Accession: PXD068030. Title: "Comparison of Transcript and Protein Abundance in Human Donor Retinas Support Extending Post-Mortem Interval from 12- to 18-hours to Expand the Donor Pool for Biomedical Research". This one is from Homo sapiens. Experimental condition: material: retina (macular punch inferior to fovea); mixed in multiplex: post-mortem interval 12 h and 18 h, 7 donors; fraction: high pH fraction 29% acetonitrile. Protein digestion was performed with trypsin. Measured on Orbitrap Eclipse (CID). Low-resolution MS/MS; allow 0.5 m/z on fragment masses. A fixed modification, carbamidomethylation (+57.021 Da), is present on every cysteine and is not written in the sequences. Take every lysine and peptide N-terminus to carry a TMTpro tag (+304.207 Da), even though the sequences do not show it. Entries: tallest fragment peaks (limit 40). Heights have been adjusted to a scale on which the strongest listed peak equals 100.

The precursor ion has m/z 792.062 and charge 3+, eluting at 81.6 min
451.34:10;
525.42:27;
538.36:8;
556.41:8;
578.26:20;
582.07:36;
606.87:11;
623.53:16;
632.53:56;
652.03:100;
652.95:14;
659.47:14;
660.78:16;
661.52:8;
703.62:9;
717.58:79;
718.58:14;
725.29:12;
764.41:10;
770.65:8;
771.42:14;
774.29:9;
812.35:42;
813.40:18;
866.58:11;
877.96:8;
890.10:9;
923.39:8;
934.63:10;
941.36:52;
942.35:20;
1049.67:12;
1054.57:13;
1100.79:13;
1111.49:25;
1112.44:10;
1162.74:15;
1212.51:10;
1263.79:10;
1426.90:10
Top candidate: LLQFQDLTGIESM[Oxidation]DQCR (confidence 99%)
PTMs: oxidation on M13 | Explained intensity: 83% | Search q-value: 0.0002 | Source protein: FAS-associated factor 2 (FAF2, Q96CS3) | Position in protein: 17-33 | Protein's organism: Homo sapiens | Observed mass: 2373.164 Da
Peak annotations: 525.42 b6^2+, 556.41 y9^2+, 578.26 y4, 582.07 b7^2+, 606.87 y10^2+, 623.53 b8-H2O^2+, 632.53 b8^2+, 652.03 b9-H2O^2+, 659.47 b3, 660.78 b9^2+, 717.58 b10^2+, 725.29 y5, 812.35 y6, 813.40 y6 isotope, 890.10 b13-H2O^2+, 923.39 y7-H2O, 934.63 b5, 941.36 y7, 942.35 y7 isotope, 1049.67 b6, 1054.57 y8, 1100.79 b16^2+, 1111.49 y9, 1112.44 y9 isotope, 1162.74 b7, 1212.51 y10, 1263.79 b8